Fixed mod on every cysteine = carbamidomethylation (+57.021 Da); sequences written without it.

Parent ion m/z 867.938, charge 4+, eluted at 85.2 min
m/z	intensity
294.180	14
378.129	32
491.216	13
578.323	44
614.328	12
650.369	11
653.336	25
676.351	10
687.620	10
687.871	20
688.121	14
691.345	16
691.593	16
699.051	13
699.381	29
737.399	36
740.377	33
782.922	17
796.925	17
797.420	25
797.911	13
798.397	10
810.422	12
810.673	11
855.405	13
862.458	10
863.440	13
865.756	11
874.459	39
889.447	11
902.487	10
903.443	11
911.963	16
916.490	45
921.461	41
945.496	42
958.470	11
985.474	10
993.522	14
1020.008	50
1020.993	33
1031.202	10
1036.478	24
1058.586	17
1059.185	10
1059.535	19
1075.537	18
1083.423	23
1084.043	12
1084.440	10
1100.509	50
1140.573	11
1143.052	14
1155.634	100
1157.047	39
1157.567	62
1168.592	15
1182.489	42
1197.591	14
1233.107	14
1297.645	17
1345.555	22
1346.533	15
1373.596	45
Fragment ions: {"y2+ +FK": 294.180, "y5+ +GWL": 650.369, "y6+ +S": 737.399, "y7+ +H": 874.459, "y8+ +A": 945.496, "y9+ +L": 1058.586, "y10+ +P": 1155.634, "y10++": 578.323, "y15++": 862.458, "y18+++ +TRN": 699.051, "y24+++": 916.490, "b3+ +DDF": 378.129, "b4+ +L": 491.216, "b12+": 1373.596, "b18++": 1036.478, "b19++ +Q": 1100.509, "b20++ +L": 1157.047, "b23++ +PLA": 1297.645, "precursor-NH3++++": 863.440, "PGLRND internal": 653.336, "y18+++ 13C": 699.381}
Best hit: DDFLDDPGLRNDTRNMPVQLPLAHSGWLFK as its M+1 isotope (prob. 90%)
Modifications: none
Calculated monoisotopic mass: 3466.7092 Da
Matched intensity: 46%
Bonds covered: 14 of 29
Neutral mass: 3467.723 Da (M+1 peak)

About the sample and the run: The sample material stems from Homo sapiens. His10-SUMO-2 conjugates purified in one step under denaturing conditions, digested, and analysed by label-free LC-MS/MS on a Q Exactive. Sample details: strain: U2OS; treatment: hydroxyurea; time: 2 h; extract: His10-SUMO-2 conjugate purification (denaturing). Protein digestion was performed with trypsin. Ions fragmented via HCD.